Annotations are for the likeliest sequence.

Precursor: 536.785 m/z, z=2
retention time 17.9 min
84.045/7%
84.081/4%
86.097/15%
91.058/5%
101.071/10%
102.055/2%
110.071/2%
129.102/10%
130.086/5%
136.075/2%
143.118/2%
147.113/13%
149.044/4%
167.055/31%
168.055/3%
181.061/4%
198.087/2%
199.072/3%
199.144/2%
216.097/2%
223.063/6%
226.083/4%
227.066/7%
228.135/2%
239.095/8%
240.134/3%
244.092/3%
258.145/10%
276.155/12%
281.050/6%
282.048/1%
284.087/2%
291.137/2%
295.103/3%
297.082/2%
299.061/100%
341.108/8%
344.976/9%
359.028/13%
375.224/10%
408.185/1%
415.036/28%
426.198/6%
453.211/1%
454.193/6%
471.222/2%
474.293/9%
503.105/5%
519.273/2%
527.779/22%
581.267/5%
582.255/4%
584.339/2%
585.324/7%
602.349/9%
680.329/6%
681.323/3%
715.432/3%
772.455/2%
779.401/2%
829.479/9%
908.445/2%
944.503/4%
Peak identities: [(147.113, "y(1) +K"), (276.155, "y(2) +E"), (375.224, "y(3) +V"), (474.293, "y(4) +V"), (602.349, "y(5) +Q"), (715.432, "y(6) +L"), (772.455, "y(7) +G"), (829.479, "y(8) +G"), (944.503, "y(9) +D"), (244.092, "b(2) +QD"), (471.222, "b(5) +GGL"), (129.102, "y(1)-H2O"), (130.086, "y(1)-NH3"), (258.145, "y(2)-H2O"), (584.339, "y(5)-H2O"), (585.324, "y(5)-NH3"), (226.083, "b(2)-H2O"), (227.066, "b(2)-NH3"), (284.087, "b(3)-NH3"), (341.108, "b(4)-NH3"), (453.211, "b(5)-H2O"), (454.193, "b(5)-NH3"), (581.267, "b(6)-H2O"), (582.255, "b(6)-NH3"), (680.329, "b(7)-H2O"), (681.323, "b(7)-NH3"), (779.401, "b(8)-H2O"), (908.445, "b(9)-H2O"), (101.071, "a(1)"), (216.097, "a(2)"), (527.779, "precursor-H2O++"), (199.144, "internal-VV"), (228.135, "internal-QV"), (84.045, "immonium E-H2O"), (84.081, "immonium K-NH3"), (86.097, "immonium L/I"), (102.055, "immonium E")]
Top candidate: QDGGLQVVEK
Posterior probability: 99%
Modifications: none; Chemical formula: C45H77N13O17; Calculated monoisotopic mass: 1071.5560 Da; Matched intensity: 47%; Source protein: D-3-phosphoglycerate dehydrogenase (PHGDH, O43175); Residues: 24-33; Neutral mass: 1071.555 Da

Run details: Organism(s): Homo sapiens. Ions fragmented via HCD.